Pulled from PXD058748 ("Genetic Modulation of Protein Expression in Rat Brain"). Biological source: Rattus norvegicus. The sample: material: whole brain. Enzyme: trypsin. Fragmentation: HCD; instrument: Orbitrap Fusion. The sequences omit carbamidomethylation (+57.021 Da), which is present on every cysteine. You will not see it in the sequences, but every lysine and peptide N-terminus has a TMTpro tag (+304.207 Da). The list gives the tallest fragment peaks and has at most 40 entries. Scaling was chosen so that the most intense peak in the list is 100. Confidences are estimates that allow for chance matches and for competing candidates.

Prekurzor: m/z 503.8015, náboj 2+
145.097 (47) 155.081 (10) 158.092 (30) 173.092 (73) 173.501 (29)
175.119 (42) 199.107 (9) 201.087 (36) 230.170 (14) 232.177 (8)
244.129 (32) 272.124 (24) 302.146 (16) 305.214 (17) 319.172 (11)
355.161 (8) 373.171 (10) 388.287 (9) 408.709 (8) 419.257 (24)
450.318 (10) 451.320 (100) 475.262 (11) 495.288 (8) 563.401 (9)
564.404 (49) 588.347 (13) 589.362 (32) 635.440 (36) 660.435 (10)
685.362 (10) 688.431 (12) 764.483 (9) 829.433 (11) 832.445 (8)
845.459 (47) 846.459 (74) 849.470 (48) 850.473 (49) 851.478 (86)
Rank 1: NLGVSGR
Confidence in the match: secure, 99%
Calculated mass: 1005.5892 Da
Precursor mass error: -0.7 ppm
Matched intensity: 21%
Assigned peaks:
ion	m/z
y1	175.119
y3	319.172
y5	475.262
y6	588.347
b1	419.257
b3	589.362
b4	688.431
y1-17	158.092
y3-17	302.146
a4	660.435
parent-17^2	495.288
whole tag	305.214